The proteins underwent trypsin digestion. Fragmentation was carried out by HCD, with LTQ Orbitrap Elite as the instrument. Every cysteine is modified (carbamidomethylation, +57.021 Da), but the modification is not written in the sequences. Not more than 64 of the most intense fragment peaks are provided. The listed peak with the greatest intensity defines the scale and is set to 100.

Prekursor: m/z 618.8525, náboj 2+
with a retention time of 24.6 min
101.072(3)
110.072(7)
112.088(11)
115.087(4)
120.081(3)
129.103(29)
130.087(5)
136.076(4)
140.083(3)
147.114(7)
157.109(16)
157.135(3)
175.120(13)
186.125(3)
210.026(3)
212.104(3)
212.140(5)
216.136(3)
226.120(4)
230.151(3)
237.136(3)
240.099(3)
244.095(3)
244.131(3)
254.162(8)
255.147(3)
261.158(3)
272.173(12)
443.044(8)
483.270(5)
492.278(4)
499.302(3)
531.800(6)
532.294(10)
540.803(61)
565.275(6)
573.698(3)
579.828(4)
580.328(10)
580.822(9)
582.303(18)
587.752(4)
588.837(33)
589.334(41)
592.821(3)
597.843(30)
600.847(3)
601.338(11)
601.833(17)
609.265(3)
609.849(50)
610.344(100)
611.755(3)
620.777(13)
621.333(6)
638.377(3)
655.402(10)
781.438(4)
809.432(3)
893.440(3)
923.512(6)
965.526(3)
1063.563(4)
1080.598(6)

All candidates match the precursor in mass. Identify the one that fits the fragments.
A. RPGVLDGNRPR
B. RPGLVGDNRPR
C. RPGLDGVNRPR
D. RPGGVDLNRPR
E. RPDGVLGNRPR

D, namely RPGGVDLNRPR.

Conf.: 0.99
Annotated peaks: 175.120 y1+ +R, 272.173 y2+ +P, 655.402 y5+ +LNR, 492.278 y9++, 1080.598 y10+ +P, 540.803 y10++, 254.162 b2+ +RP, 582.303 b6+, 809.432 b8+ +LN, 965.526 b9+ +R, 483.270 b9++, 531.800 b10++ +P, 157.109 y1-H2O+, 255.147 y2-NH3+, 638.377 y5-NH3+, 1063.563 y10-NH3+, 532.294 y10-NH3++, 237.136 b2-NH3+, 565.275 b6-NH3+, 781.438 a8+, 609.849 parent-H2O++, 610.344 parent-NH3++, 212.104 PGG internal, 112.088 immonium R-NH3